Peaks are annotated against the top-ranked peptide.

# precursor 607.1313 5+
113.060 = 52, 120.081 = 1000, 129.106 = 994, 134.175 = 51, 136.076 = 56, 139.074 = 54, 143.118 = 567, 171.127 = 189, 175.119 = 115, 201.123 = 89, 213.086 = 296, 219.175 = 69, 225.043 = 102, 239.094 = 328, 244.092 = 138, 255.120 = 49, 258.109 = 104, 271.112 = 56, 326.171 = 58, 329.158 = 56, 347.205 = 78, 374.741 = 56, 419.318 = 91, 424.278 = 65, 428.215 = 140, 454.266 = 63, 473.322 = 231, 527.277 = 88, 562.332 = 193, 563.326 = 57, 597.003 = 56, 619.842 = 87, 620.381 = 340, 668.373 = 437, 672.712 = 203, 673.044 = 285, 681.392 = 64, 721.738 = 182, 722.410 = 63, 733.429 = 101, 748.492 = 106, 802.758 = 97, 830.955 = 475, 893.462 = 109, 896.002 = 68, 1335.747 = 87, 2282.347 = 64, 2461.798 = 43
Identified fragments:
y1: 175.119
y4: 473.322
y5: 620.381
y6: 748.492
y6^2: 374.741
y7^2: 424.278
y9^2: 562.332
y10^2: 619.842
y11: 1335.747
y11^2: 668.373
y14^2: 830.955
y15^3: 597.003
y18^3: 672.712
y19^3: 721.738
y21^3: 802.758
b4: 428.215
b5: 527.277
a2: 143.118
PD internal: 213.086
NE internal: 244.092
QE internal: 258.109
PDI internal: 326.171
IKPD internal: 454.266
immonium F: 120.081
y18^3 isotope: 673.044
Best match: GLQEVVNEFGGIKPDIPDFEVKFGKIR
Match confidence: high
Explained intensity: 65% | Cleavages seen: 15 of 26 | Source protein: DNA-directed RNA polymerase subunit beta (PF1564, Q8U0M3) | Location: 42-68 | Measured neutral mass: 3030.620 Da

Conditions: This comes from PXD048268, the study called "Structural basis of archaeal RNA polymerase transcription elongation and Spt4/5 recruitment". Source species: Pyrococcus furiosus. The sample: material: His-tag affinity eluate from cell lysate; genotype: His-tagged rpoD (RNA polymerase subunit D); treatment: pulldown bait: His-tagged RNA polymerase; time: 12 hours growth; medium: half-strength SME with yeast extract, peptone, pyruvate; setting: 95 °C, anaerobic. Protease: trypsin. MS instrument: Q Exactive HF.